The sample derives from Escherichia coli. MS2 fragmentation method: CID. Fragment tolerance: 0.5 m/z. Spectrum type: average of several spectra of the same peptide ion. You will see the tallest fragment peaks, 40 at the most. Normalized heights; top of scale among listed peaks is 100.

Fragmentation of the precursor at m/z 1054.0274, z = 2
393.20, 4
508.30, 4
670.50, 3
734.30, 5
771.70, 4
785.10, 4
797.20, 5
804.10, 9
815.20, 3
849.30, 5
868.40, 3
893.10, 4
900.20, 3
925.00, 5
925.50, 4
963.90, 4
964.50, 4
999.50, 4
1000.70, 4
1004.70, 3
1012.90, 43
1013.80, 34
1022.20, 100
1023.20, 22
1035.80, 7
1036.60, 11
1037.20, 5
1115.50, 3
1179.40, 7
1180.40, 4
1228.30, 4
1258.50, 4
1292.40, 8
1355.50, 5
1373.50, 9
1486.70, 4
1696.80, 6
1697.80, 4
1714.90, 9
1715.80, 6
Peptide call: EEIEGSGILSKDDIIDVM(+15.99)K [99%]
Elemental formula: C89H151N21O35S
Calculated mass: 2106.0402 Da
Intensity explained: 29%
Cleavages seen: 11 of 18
Explained peaks: 393.20 is y3+, 508.30 is y4+, 734.30 is y6+, 797.20 is b8-H2O+, 804.10 is y15++, 815.20 is b8+, 849.30 is y7+, 868.40 is y16++, 925.00 is y17++, 964.50 is y8+, 1115.50 is a11+, 1179.40 is y10+, 1180.40 is y10+ iso1, 1258.50 is b12+, 1292.40 is y11+, 1355.50 is b13-H2O+, 1373.50 is b13+, 1486.70 is b14+, 1696.80 is b16-H2O+, 1714.90 is b16+, 1715.80 is b16+ iso1